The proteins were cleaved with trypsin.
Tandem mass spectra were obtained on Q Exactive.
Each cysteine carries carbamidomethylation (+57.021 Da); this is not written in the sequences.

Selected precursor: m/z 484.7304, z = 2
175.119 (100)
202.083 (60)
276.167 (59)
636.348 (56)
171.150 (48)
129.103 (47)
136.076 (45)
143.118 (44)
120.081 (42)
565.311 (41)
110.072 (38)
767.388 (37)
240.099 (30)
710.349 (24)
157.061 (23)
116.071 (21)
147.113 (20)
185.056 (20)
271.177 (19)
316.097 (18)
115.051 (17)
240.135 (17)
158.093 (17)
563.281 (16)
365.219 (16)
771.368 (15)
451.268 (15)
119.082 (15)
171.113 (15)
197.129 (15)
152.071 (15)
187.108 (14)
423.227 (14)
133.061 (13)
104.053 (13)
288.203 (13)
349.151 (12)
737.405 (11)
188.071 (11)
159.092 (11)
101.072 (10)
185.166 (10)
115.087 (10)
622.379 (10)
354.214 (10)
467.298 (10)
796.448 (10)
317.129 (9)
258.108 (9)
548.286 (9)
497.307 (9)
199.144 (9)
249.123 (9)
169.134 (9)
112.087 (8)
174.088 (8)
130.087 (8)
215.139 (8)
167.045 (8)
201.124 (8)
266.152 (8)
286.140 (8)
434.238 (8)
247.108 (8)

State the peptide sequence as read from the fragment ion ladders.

Precursor at m/z 484.7304 and 2+, hence neutral mass 967.446 Da.

We read the y series from the C-terminus, starting from water plus a proton (19.018):
y1 175.119: +156.101 = R
y2 288.203: +113.084 = L/I
y3 451.268: +163.065 = Y
y4 565.311: +114.043 = N
y5 636.348: +71.037 = A
y6 767.388: +131.040 = M
MH+ exceeds the last y ion by 201.07, corresponding to possibly N + S (order not shown)

The steps fix [gap 201.07]MANYLR, where a mass stands for residues that they leave open. L = Leu or Ile.

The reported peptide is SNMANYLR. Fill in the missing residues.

201.07 = SN (calculated 201.075)
The whole peptide comes to 967.455 Da, against 967.446 measured.

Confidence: 0.90
Assignments: 175.119 y1; 288.203 y2; 451.268 y3; 565.311 y4; 636.348 y5; 767.388 y6; 202.083 b2; 158.093 y1-NH3; 271.177 y2-NH3; 434.238 y3-NH3; 548.286 y4-NH3; 185.056 b2-NH3; 316.097 b3-NH3; 174.088 a2; 317.129 internal NMA; 349.151 internal ANY; 104.053 M immonium; 112.087 R-NH3 immonium; 136.076 Y immonium